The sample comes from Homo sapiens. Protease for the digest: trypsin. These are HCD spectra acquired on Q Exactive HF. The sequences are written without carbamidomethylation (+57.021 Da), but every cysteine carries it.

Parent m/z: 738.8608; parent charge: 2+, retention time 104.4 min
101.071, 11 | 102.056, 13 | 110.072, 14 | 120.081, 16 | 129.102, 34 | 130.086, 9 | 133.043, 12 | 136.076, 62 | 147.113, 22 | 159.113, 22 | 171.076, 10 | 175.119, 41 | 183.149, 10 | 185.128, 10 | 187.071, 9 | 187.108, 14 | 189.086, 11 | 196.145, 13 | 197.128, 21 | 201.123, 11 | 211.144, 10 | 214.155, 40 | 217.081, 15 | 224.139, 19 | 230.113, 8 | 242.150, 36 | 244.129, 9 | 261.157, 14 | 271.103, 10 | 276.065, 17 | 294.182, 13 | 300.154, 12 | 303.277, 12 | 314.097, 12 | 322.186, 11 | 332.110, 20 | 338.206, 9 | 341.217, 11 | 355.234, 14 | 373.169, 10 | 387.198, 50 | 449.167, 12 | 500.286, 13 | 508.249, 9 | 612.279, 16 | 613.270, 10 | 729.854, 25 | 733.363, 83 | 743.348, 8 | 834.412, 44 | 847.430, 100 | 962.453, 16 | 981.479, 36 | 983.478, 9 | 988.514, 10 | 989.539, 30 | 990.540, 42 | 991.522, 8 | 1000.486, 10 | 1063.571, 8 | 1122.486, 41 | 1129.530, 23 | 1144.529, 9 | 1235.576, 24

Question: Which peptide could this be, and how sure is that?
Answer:
* QLICDPSYIPDR | almost certain

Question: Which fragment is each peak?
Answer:
- a1, 101.071
- imm(C(cam)), 133.043
- imm(Y), 136.076
- y1, 175.119
- internal IP-CO, 183.149
- internal IP, 211.144
- a2, 214.155
- b2-H2O, 224.139
- b2, 242.150
- internal CD, 276.065
- b3-NH3, 338.206
- b3, 355.234
- y3, 387.198
- y4, 500.286
- b5-H2O, 612.279
- b5-NH3, 613.270
- precursor-H2O++, 729.854
- y7, 847.430
- y8, 962.453
- y9, 1122.486
- y10, 1235.576
Likely interfering peptide: ESDYFTPQGEFR (2+), giving b2 217.081, y2 322.186, b3 332.110, y4 508.249, y6 733.363, y7 834.412, y8 981.479